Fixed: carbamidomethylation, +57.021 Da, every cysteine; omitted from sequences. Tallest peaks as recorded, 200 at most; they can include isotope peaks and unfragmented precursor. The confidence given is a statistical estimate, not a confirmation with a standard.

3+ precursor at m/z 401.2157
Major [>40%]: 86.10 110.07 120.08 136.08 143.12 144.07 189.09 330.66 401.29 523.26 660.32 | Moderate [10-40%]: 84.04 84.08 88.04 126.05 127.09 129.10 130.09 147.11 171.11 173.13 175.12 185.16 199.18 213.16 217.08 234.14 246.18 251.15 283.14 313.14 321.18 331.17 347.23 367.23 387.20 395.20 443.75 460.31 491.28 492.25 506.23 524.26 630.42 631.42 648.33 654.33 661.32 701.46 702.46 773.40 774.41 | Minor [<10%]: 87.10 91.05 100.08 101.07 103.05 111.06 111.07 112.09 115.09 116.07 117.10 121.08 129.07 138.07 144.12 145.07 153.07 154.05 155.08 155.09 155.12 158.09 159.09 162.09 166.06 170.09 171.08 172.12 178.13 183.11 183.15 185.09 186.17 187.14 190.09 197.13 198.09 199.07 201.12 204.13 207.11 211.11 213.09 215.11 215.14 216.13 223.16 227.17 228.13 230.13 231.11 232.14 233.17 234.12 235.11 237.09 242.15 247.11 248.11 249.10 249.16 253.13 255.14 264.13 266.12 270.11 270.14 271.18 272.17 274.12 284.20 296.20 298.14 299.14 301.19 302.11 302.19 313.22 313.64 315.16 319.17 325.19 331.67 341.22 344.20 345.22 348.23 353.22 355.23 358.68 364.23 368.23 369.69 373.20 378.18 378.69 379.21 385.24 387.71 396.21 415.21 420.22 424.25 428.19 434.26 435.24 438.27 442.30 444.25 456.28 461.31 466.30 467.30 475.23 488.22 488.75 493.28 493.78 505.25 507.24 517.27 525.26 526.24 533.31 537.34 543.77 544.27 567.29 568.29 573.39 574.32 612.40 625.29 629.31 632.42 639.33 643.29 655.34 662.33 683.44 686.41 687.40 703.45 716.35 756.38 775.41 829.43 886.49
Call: DTVILHQYGR
Match probability: 0.99
Modified residues: none
Elemental formula: C53H84N16O16
Monoisotopic mass: 1200.6251 Da
Error: +0.1 ppm
Explained intensity: 47%
Bond coverage: 8 of 9
Source protein: Failed axon connections-like protein (MEDL_21561, A0A8S3RD17)
Residues: 46-55
Measured neutral mass: 1200.625 Da
Stretches of unproven order: D1-T2
What each peak is: imm. L/I = 86.10 | y(5)++ = 330.66 | y(4)+ = 523.26 | imm. H = 110.07 | y(5)+ = 660.32 | a(2)+ = 189.09 | imm. Y = 136.08 | y(6)+ = 773.40 | internal-VI-CO = 185.16 | y(1)+ = 175.12 | y(3)+ = 395.20 | y(6)++ = 387.20 | y(5)++ isotope = 331.17 | internal-LH = 251.15 | internal-TV-CO = 173.13 | internal-VI = 213.16 | internal-IL-CO = 199.18 | y(7)++ = 443.75 | y(5)+ isotope = 661.32 | b(2)+ = 217.08 | y(4)+ isotope = 524.26 | y(6)+ isotope = 774.41 | a(1)+ = 88.04 | y(4)-NH3+ = 506.23 | imm. Q-NH3 = 84.04 | b(2)-H2O+ = 199.07 | y(4)-H2O+ = 505.25 | internal-HQ = 266.12 | y(6)++ isotope = 387.71 | b(3)-H2O+ = 298.14 | internal-LH-CO = 223.16 | imm. L/I isotope = 87.10 | y(2)+ = 232.14 | internal-ILH = 364.23 | y(1)-NH3+ = 158.09 | internal-TV-H2O = 183.11 | internal-TV = 201.12 | y(7)++ isotope = 444.25 | y(8)++ = 493.28 | imm. Q = 101.07 | y(7)+ = 886.49 | internal-LHQ = 379.21 | y(3)+ isotope = 396.21 | internal-IL = 227.17 | imm. R-NH3 = 112.09 | y(5)-NH3+ = 643.29 | y(3)-NH3+ = 378.18 | y(8)++ isotope = 493.78 | y(2)-NH3+ = 215.11 | y(6)-NH3++ = 378.69 | imm. H isotope = 111.07 | y(5)++ 2nd isotope = 331.67 | y(6)+ 2nd isotope = 775.41 | y(5)+ 2nd isotope = 662.33 | internal-VI-CO isotope = 186.17 | y(4)-NH3+ isotope = 507.24 | a(2)+ isotope = 190.09 | y(6)-NH3+ = 756.38 | b(3)-H2O+ isotope = 299.14 | y(7)-NH3++ = 435.24

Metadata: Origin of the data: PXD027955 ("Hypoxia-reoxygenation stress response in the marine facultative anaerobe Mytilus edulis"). The sample comes from Mytilus edulis. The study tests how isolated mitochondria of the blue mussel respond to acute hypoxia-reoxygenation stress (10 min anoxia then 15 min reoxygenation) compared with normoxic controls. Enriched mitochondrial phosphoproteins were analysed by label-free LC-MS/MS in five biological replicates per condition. Recorded for this sample: material: digestive gland mitochondria; extract: phosphoprotein enrichment; treatment: hypoxia-reoxygenation (10 min anoxia, 15 min reoxygenation). Protein cleavage by trypsin. The spectra were recorded on Q Exactive.